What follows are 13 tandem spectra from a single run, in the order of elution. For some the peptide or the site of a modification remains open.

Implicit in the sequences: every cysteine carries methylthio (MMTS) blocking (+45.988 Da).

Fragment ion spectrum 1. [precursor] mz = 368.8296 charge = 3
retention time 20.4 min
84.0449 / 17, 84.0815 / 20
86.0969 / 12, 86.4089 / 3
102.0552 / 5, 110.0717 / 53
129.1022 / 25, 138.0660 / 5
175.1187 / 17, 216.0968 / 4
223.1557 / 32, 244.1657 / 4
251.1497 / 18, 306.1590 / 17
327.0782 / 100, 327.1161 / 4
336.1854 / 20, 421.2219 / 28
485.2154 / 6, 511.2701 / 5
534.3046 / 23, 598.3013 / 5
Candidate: TNHTTEDMR
Probability: 90%
Peak labels: 84.0449 (imm(E-H2O)) | 102.0552 (imm(E)) | 110.0717 (imm(H)) | 175.1187 (y1) | 216.0968 (b2) | 306.1590 (y2)

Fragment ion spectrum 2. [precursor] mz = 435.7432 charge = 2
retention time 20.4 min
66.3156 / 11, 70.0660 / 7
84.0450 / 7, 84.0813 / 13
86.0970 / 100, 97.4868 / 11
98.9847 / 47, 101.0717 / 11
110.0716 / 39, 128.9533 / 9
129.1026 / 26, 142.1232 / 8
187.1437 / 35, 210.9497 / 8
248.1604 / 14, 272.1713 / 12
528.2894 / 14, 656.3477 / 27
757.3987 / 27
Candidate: ITQQQPR
Probability: 99%
Peak labels: 70.0660 (imm(P)) | 84.0450 (imm(Q-NH3)) | 86.0970 (imm(L/I)) | 101.0717 (imm(Q)) | 187.1437 (a2) | 272.1713 (y2) | 528.2894 (y4) | 656.3477 (y5) | 757.3987 (y6)

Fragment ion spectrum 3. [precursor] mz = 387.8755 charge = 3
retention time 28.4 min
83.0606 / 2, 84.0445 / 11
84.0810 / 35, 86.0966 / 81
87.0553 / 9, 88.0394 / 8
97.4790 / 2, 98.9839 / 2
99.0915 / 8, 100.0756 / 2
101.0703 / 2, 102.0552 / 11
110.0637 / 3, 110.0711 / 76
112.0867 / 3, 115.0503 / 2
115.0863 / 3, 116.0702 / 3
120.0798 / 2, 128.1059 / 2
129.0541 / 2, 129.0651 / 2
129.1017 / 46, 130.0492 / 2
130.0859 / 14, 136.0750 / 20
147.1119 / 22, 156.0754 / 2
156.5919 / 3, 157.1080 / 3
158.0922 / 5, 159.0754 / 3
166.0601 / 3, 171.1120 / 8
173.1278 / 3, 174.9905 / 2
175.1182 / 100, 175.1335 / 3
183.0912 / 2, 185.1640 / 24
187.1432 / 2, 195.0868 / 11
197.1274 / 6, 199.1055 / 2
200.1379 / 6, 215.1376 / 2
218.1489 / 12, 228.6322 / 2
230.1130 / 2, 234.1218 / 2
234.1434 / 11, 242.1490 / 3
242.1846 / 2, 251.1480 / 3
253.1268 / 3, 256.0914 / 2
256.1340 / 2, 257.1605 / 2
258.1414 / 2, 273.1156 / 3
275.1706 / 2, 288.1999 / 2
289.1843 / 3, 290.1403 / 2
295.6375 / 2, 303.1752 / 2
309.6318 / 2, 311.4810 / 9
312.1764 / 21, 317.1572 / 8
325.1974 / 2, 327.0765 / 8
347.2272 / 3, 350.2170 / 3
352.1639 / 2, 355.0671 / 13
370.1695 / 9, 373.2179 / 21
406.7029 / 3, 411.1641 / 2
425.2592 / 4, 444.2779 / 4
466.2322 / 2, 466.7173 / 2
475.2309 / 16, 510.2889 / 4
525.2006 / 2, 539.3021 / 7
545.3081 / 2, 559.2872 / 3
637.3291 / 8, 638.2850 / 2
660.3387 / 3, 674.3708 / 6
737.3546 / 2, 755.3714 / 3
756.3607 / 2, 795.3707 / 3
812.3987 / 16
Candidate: VIHGSENLHR
Probability: 99%
Peak labels: 84.0445 (imm(E-H2O)) | 86.0966 (imm(L/I)) | 87.0553 (imm(N)) | 102.0552 (imm(E)) | 110.0711 (imm(H)) | 112.0867 (imm(R-NH3)) | 156.5919 (y2++) | 157.1080 (y1-H2O) | 158.0922 (y1-NH3) | 175.1182 (y1) | 185.1640 (a2) | 195.0868 (internal HG) | 251.1480 (internal IH) | 312.1764 (y2) | 317.1572 (y8+++) | 350.2170 (b3) | 406.7029 (y7++) | 425.2592 (y3) | 466.7173 (y8-NH3++) | 475.2309 (y8++) | 539.3021 (y4) | 737.3546 (b7) | 755.3714 (y6) | 795.3707 (y7-NH3) | 812.3987 (y7)

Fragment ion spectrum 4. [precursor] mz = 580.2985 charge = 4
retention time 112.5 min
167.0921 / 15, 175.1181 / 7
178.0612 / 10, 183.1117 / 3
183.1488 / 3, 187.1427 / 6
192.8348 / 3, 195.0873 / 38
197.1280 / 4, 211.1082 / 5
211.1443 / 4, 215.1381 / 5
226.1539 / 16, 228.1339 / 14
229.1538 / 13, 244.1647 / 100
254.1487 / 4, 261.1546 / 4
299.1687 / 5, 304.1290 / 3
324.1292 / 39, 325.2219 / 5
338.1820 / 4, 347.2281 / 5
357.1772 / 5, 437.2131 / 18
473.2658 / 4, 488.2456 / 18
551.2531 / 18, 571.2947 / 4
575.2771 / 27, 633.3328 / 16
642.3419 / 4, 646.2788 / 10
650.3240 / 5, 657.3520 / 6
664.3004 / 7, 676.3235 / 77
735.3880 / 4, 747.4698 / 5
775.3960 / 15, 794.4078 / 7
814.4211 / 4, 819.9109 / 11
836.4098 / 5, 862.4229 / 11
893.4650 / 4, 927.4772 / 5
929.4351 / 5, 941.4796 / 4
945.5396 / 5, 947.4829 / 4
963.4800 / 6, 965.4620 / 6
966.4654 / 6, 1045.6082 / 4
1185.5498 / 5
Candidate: GHELPVKEGYESVVHALNDPK
Probability: 90%
Peak labels: 167.0921 (a2) | 195.0873 (b2) | 226.1539 (y2-H2O) | 244.1647 (y2) | 299.1687 (internal ALN) | 324.1292 (b3) | 325.2219 (internal PVK) | 437.2131 (b4) | 633.3328 (b6) | 657.3520 (y6) | 794.4078 (y7) | 941.4796 (y17++) | 947.4829 (b9)

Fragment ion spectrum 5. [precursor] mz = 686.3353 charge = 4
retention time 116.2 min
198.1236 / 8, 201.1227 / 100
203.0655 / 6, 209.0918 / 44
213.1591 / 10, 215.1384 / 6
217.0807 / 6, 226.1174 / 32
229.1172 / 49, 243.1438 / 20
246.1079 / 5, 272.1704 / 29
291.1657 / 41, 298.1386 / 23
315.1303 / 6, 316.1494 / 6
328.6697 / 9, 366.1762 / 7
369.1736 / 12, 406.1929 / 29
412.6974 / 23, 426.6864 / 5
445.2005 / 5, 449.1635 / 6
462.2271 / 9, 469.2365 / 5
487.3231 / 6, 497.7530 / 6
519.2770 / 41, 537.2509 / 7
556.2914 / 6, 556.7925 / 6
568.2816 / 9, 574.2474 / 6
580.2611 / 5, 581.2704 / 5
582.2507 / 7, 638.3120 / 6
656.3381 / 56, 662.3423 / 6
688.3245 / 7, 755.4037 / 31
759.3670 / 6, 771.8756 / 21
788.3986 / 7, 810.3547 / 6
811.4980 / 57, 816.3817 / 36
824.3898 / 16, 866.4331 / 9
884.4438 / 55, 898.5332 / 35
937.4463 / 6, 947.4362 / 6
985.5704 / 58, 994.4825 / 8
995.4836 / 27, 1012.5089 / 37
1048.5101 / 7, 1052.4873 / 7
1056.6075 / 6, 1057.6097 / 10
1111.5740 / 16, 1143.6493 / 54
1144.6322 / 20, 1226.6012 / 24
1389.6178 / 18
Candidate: NKSDELHLDTSYLDVQEVHIDGSK
Probability: 99%
Peak labels: 201.1227 (internal LD-CO) | 203.0655 (internal SD) | 217.0807 (internal DT) | 226.1174 (b2-NH3) | 229.1172 (internal LD) | 243.1438 (b2) | 291.1657 (y3) | 328.6697 (y6++) | 366.1762 (internal HLD) | 406.1929 (y4) | 412.6974 (b7++) | 445.2005 (b4) | 469.2365 (b8++) | 497.7530 (y9-H2O++) | 519.2770 (y5) | 556.2914 (y10++) | 556.7925 (y10++ M+1) | 574.2474 (b5) | 656.3381 (y6) | 755.4037 (y7) | 816.3817 (b14++) | 824.3898 (b7) | 866.4331 (y8-H2O) | 884.4438 (y8) | 995.4836 (y9-NH3) | 1012.5089 (y9) | 1052.4873 (b9) | 1111.5740 (y10) | 1226.6012 (y11)

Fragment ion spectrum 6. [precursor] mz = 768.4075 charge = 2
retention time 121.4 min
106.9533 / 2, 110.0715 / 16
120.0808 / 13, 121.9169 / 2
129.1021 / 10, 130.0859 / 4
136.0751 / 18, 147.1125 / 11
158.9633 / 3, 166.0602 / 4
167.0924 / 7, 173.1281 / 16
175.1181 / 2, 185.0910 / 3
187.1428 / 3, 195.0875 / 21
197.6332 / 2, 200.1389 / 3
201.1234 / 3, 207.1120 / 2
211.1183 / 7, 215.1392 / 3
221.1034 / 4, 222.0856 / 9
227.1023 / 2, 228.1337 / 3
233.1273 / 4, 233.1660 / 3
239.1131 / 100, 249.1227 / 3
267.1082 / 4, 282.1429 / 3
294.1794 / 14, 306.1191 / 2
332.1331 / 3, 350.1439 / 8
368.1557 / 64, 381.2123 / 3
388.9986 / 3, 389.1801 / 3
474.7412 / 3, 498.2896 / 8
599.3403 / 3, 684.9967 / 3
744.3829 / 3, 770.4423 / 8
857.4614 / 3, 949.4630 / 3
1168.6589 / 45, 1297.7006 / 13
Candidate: THEPTTVVTYLFK
Probability: 90%
Peak labels: 110.0715 (imm(H)) | 120.0808 (imm(F)) | 129.1021 (y1-H2O) | 130.0859 (y1-NH3) | 136.0751 (imm(Y)) | 147.1125 (y1) | 173.1281 (internal TV-CO) | 201.1234 (internal TV) | 211.1183 (a2) | 221.1034 (b2-H2O) | 227.1023 (internal EP) | 239.1131 (b2) | 267.1082 (internal HE) | 294.1794 (y2) | 350.1439 (b3-H2O) | 368.1557 (b3) | 474.7412 (b9-H2O++) | 498.2896 (internal PTTVV) | 599.3403 (internal PTTVVT) | 770.4423 (y6) | 1168.6589 (y10) | 1297.7006 (y11)

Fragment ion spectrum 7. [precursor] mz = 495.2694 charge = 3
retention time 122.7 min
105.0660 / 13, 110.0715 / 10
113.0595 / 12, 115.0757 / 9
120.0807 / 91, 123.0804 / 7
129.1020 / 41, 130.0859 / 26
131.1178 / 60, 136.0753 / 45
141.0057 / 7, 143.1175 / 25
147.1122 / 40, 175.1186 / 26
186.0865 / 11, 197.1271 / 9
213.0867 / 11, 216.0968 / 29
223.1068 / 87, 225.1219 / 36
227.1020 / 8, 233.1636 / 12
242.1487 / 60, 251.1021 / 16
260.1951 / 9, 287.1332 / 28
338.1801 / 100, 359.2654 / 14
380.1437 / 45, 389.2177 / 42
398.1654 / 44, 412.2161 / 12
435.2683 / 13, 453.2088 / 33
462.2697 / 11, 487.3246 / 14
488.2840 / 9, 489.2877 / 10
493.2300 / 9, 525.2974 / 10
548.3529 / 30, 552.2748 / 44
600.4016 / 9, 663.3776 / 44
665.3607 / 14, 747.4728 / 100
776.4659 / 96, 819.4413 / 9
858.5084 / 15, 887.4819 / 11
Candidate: FFKGPELLVDYR
Probability: 90%
Peak labels: 120.0807 (imm(F)) | 136.0753 (imm(Y)) | 175.1186 (y1) | 338.1801 (y2) | 412.2161 (internal KGPE) | 453.2088 (y3) | 552.2748 (y4) | 665.3607 (y5) | 819.4413 (b7)

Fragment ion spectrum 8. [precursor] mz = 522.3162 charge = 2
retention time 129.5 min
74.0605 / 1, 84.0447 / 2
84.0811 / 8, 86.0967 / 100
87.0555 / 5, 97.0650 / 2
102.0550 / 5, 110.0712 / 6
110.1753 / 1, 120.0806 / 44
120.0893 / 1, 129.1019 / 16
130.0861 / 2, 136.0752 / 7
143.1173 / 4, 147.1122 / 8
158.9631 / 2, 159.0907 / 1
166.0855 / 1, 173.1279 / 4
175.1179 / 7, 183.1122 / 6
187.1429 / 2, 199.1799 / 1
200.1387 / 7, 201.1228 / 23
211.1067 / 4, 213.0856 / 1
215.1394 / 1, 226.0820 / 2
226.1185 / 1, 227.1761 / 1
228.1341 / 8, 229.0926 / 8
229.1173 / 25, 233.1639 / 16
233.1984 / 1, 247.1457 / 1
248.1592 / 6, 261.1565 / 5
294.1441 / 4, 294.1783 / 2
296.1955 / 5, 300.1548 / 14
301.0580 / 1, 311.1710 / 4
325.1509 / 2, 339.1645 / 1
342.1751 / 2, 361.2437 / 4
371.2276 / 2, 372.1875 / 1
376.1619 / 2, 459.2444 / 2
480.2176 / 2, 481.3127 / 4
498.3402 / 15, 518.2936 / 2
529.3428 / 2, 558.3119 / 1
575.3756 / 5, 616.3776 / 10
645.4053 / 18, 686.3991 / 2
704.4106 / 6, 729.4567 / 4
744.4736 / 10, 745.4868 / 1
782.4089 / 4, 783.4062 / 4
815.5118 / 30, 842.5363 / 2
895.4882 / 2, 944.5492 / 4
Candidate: VEAVFPILR
Probability: 99%
Peak labels: 84.0447 (imm(E-H2O)) | 86.0967 (imm(L/I)) | 102.0550 (imm(E)) | 120.0806 (imm(F)) | 175.1179 (y1) | 199.1799 (internal IL-CO) | 201.1228 (a2) | 211.1067 (b2-H2O) | 227.1761 (internal IL) | 229.1173 (b2) | 300.1548 (b3) | 481.3127 (y4-NH3) | 498.3402 (y4) | 645.4053 (y5) | 744.4736 (y6) | 815.5118 (y7) | 944.5492 (y8)

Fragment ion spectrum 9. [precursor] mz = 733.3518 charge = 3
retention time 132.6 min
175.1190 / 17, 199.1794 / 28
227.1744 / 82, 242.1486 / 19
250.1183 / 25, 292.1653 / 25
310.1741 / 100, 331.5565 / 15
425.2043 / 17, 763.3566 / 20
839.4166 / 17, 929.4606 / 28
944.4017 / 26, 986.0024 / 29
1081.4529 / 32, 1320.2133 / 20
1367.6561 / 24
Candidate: DDYKGLALLQHDFEQDYK
Probability: 90%
Peak labels: 242.1486 (internal GLA) | 292.1653 (y2-H2O) | 310.1741 (y2) | 425.2043 (y3) | 763.3566 (b7) | 944.4017 (y7) | 1081.4529 (y8)

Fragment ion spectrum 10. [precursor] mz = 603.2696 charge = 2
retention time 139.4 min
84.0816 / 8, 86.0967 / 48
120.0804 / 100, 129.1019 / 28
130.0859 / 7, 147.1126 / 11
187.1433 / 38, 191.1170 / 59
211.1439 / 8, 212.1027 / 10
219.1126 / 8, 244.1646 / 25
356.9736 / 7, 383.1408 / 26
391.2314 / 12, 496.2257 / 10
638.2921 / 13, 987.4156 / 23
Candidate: AFSDFAAICSK
Probability: 99%
Peak labels: 84.0816 (imm(K-NH3)) | 86.0967 (imm(L/I)) | 120.0804 (imm(F)) | 129.1019 (y1-H2O) | 130.0859 (y1-NH3) | 147.1126 (y1) | 191.1170 (a2) | 219.1126 (b2) | 383.1408 (y3) | 496.2257 (y4)

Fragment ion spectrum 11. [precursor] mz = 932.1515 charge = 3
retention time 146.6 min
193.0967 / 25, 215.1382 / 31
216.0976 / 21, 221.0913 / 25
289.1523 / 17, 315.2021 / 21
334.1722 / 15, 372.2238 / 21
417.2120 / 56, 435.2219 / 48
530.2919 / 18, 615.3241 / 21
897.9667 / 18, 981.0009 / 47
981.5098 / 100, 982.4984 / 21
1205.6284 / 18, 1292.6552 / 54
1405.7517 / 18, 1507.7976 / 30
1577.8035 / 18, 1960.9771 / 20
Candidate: GYLTLASQPATNATLSSDKIFGWGPAK
Probability: 90%
Peak labels: 193.0967 (a2) | 215.1382 (internal LT) | 216.0976 (internal SQ) | 221.0913 (b2) | 315.2021 (y3) | 334.1722 (b3) | 372.2238 (y4) | 417.2120 (b4-H2O) | 435.2219 (b4) | 530.2919 (b5-H2O) | 615.3241 (y6) | 981.0009 (y19++) | 981.5098 (y19++ M+1) | 1205.6284 (y11) | 1292.6552 (y12) | 1405.7517 (y13) | 1577.8035 (y15) | 1960.9771 (y19)

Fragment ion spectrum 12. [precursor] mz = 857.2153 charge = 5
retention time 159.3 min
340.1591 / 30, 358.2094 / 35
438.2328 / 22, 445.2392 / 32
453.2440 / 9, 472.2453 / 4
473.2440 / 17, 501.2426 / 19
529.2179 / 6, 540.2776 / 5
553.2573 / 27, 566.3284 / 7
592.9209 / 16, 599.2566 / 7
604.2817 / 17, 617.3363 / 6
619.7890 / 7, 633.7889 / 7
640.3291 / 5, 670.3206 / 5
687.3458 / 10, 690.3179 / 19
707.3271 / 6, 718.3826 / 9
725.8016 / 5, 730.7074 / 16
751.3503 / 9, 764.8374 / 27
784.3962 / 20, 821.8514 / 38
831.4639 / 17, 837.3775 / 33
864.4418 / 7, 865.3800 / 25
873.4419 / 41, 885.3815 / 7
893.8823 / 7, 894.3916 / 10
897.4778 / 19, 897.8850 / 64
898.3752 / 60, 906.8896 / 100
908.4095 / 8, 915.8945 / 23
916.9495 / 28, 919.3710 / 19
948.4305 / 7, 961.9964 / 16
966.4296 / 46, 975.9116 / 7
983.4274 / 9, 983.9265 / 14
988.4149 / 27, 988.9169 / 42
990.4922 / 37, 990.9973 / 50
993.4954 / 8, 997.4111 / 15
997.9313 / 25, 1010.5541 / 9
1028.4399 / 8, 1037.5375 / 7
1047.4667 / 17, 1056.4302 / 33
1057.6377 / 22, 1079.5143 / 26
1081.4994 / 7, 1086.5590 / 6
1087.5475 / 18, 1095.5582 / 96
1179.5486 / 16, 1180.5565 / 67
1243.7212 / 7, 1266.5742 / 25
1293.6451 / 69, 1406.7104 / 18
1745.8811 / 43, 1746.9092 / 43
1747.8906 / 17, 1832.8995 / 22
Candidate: SIYHSDTDHPIFDNSTYVPIFSPNQILTLEFHDYQK
Probability: 99%
Peak labels: 340.1591 (internal PNQ) | 358.2094 (internal PIF) | 438.2328 (y3) | 445.2392 (internal PIFS) | 453.2440 (internal PNQI) | 501.2426 (b4) | 553.2573 (y4) | 566.3284 (internal PNQIL) | 633.7889 (b11++) | 690.3179 (y5) | 707.3271 (b12++) | 730.7074 (y18+++) | 764.8374 (b13++) | 821.8514 (b14++) | 837.3775 (y6) | 864.4418 (y14-H2O++) | 865.3800 (b15++) | 873.4419 (y14++) | 906.8896 (b16-H2O++) | 915.8945 (b16++) | 916.9495 (y15++) | 919.3710 (b8) | 948.4305 (y7-H2O) | 966.4296 (y7) | 988.4149 (b17-H2O++) | 988.9169 (b17-NH3++) | 990.4922 (y16++) | 990.9973 (y16++ M+1) | 997.4111 (b17++) | 1028.4399 (a9) | 1056.4302 (b9) | 1079.5143 (y8) | 1086.5590 (y18-H2O++) | 1095.5582 (y18++) | 1180.5565 (y9) | 1266.5742 (b11) | 1293.6451 (y10) | 1406.7104 (y11) | 1745.8811 (y14) | 1832.8995 (y15)

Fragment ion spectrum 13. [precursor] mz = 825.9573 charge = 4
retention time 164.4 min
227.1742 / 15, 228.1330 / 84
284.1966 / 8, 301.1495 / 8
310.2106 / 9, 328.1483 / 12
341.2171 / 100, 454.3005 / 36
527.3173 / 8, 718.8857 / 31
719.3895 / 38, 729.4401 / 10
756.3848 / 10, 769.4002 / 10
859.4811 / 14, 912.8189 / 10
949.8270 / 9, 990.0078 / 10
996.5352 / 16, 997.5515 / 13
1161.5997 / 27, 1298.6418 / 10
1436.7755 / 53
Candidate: NLILIGATAIEDKLQDGVPETIHTLQEAGIK
Probability: 60%
Close rivals: another sequence or form (40%)
Peak labels: 227.1742 (internal LI) | 228.1330 (b2) | 284.1966 (internal LIG) | 301.1495 (internal GATA) | 328.1483 (internal PET) | 341.2171 (b3) | 454.3005 (b4) | 718.8857 (y13++) | 719.3895 (y13++ M+1) | 859.4811 (y8) | 949.8270 (y27+++) | 996.5352 (y9) | 1436.7755 (y13)

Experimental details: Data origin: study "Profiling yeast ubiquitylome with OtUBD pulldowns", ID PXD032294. Organism(s): Saccharomyces cerevisiae. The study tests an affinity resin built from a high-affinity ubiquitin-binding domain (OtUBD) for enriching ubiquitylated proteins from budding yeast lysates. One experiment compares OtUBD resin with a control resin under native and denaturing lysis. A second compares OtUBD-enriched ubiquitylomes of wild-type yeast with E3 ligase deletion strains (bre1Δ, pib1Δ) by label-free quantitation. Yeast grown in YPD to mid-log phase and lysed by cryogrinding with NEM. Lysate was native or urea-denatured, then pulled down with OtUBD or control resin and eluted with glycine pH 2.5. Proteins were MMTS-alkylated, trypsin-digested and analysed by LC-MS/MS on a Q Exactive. The proteins were cleaved with trypsin. Which instrument? Q Exactive.